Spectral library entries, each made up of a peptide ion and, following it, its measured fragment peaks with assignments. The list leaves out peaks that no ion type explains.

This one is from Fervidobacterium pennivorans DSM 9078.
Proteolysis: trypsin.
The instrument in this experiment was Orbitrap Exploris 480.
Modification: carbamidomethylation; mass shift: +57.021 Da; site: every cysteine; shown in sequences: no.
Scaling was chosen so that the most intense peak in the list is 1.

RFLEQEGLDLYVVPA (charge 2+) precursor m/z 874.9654
(120.081, 0.35)[F immonium] (136.076, 0.75)[Y immonium] (187.107, 1.00)[y2+] (197.128, 0.04)[int(VP)] (286.139, 0.03)[int(GLD)] (286.176, 0.07)[y3+] (487.263, 0.03)[b8++] (544.769, 0.10)[b9++] (546.310, 0.04)[b4+] (601.314, 0.07)[b10++]
(674.362, 0.04)[b5+] (803.399, 0.07)[b6+] (860.421, 0.06)[b7+] (973.512, 0.04)[b8+] (1088.535, 0.44)[b9+] (1201.619, 0.33)[b10+] (1364.684, 0.24)[b11+] (1435.751, 0.12)[a12+] (1463.754, 0.21)[b12+] (1534.825, 0.26)[a13+]
(1562.818, 0.25)[b13+]
Confidence in the match: 99%

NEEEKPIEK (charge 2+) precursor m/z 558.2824
(129.102, 1.00)[y1-H2O+] (130.086, 0.27)[y1-NH3+] (147.113, 0.47)[y1+] (183.150, 0.06)[int(PI-CO)] (211.145, 0.05)[int(PI)] (216.098, 0.39)[a2+] (226.082, 0.18)[b2-H2O+] (241.082, 0.05)[int(EE-H2O)] (244.093, 0.33)[b2+] (258.145, 0.25)[y2-H2O+]
(259.093, 0.05)[int(EE)] (276.157, 0.20)[y2+] (340.189, 0.12)[int(PIE)] (373.134, 0.12)[b3+] (427.736, 0.10)[y7-H2O++] (468.281, 0.09)[y4-H2O+] (486.293, 0.66)[y4+] (492.257, 0.19)[y8-H2O++] (501.261, 0.08)[y8++] (549.768, 0.09)[precursor-NH3++]
(614.388, 0.17)[y5+] (725.421, 0.06)[y6-H2O+] (743.431, 0.18)[y6+] (854.465, 0.13)[y7-H2O+] (855.451, 0.06)[y7-NH3+] (872.474, 0.37)[y7+] (1001.519, 0.06)[y8+]
Confidence in the match: 99%